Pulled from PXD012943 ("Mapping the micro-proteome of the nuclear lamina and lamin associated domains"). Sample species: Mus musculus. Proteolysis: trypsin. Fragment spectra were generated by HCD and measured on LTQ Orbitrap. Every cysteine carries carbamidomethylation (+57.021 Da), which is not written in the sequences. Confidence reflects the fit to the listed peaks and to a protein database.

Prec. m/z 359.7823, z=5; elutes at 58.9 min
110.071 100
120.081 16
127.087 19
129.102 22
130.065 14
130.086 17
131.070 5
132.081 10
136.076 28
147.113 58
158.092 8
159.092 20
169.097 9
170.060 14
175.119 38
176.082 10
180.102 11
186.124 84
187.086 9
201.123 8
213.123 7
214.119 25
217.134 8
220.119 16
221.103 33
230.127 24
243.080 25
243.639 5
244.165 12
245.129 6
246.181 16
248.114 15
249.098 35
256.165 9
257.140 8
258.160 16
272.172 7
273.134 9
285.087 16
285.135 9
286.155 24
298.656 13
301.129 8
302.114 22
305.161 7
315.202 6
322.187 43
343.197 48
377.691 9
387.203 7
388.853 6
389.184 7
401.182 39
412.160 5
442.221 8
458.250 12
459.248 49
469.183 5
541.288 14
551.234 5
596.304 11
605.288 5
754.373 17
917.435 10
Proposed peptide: VWDIVQHYGTHHFR 99%
Elemental formula: C84H115N25O20 | Calculated mass: 1793.8750 Da | Bond coverage: 8 of 13 | Source protein: Transducin beta-like protein 3 (Tbl3, Q8C4J7) | Measured neutral mass: 1793.875 Da
Fragment ions: y1 (175.119), y2 (322.187), y3 (459.248), y3(2+) (230.127), y4 (596.304), y4(2+) (298.656), y6 (754.373), y6(2+) (377.691), y7 (917.435), b2 (286.155), b3 (401.182), y1-NH3 (158.092), y2-NH3 (305.161), y3-NH3 (442.221), a2 (258.160), HF-CO internal (257.140), HY-CO internal (273.134), HF internal (285.135), HY internal (301.129), WD internal (302.114), imm(H) (110.071), imm(F) (120.081), imm(Y) (136.076), imm(W) (159.092)